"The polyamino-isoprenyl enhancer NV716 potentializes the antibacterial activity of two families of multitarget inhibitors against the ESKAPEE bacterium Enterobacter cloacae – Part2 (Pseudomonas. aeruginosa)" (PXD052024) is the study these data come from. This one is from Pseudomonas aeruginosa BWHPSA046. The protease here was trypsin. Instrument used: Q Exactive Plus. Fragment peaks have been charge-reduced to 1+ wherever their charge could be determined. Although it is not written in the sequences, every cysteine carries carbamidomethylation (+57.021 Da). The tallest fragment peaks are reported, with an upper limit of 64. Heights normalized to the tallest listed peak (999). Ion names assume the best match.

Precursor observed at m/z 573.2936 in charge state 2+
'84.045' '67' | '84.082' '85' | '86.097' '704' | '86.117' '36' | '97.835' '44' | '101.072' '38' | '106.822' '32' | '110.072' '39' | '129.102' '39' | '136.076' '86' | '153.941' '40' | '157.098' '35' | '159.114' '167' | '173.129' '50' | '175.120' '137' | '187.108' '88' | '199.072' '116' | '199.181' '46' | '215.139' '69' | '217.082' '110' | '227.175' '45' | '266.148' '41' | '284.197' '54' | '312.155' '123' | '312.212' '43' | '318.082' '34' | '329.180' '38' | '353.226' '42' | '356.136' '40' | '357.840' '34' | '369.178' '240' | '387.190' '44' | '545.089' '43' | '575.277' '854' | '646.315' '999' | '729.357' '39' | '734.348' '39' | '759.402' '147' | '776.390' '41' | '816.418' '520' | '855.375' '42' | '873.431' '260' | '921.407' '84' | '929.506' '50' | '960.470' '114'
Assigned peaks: 175.120 (y1 +R); 575.277 (y5); 646.315 (y6 +A); 759.402 (y7 +I); 816.418 (y8 +G); 929.506 (y9 +L); 217.082 (b2 +ES); 387.190 (b4 +LG); 199.072 (b2-H2O); 312.155 (b3-H2O); 369.178 (b4-H2O); 284.197 (internal LGI); 84.045 (Imm-E-H2O); 86.097 (Imm-L/I)
Putative IDs: {"ESLGIAPSSER": "99%"}
Calculated mass: 1144.5724 Da | Precursor error: +0.2 ppm | Backbone bonds with an ion: 6 of 10 | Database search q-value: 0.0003 | Source protein: RNA polymerase sigma-54 factor (rpoN, P49988) | Location: 483-493 | Taxon: Pseudomonas aeruginosa